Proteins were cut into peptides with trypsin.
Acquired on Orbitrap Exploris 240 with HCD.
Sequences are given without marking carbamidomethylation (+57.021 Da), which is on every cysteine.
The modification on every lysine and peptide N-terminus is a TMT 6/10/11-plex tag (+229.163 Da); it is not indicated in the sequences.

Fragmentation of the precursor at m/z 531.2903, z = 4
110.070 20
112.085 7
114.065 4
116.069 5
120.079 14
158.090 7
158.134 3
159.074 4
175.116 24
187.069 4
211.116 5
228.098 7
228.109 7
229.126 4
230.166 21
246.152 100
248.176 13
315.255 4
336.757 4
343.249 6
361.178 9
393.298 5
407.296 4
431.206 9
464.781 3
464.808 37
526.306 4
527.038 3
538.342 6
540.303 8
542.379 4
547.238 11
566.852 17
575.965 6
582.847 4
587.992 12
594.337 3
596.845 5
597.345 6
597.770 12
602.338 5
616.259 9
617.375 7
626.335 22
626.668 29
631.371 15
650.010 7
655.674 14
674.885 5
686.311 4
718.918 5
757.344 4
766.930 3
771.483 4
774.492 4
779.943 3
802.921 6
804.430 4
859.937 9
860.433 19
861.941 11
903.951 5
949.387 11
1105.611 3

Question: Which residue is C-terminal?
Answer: R, that is, arginine.

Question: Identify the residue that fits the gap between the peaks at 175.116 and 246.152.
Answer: Taking the difference yields 71.036, in agreement with alanine (A), residue mass 71.037.

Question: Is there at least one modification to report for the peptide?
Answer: Nope.

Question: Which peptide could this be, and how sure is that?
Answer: LKIDFGESARADDAR
Posterior probability: 99%
Close rivals: none found

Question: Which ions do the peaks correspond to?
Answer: 112.09 [R-NH3 immonium]; 120.08 [F immonium]; 158.09 [y1-NH3]; 159.07 [int. SA]; 175.12 [y1]; 187.07 [int. GE]; 229.13 [y2-NH3]; 230.17 [cleaved tag]; 246.15 [y2]; 315.26 [a1]; 343.25 [b1]; 361.18 [y3]; 407.30 [b3++]; 431.21 [y8++]; 464.81 [b4++]; 527.04 [precursor-NH3++++]; 538.34 [b5++]; 547.24 [y5]; 566.85 [b6++]; 587.99 [b12+++]; 597.77 [y11++]; 626.34 [b13+++]; 626.67 [b13+++ 13C]; 631.37 [b7++]; 650.01 [b14+++]; 674.89 [b8++]; 686.31 [y6-NH3]; 757.34 [y7-NH3]; 779.94 [b10-NH3++]

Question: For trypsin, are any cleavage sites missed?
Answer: Uncut after K2 and R10; total 2.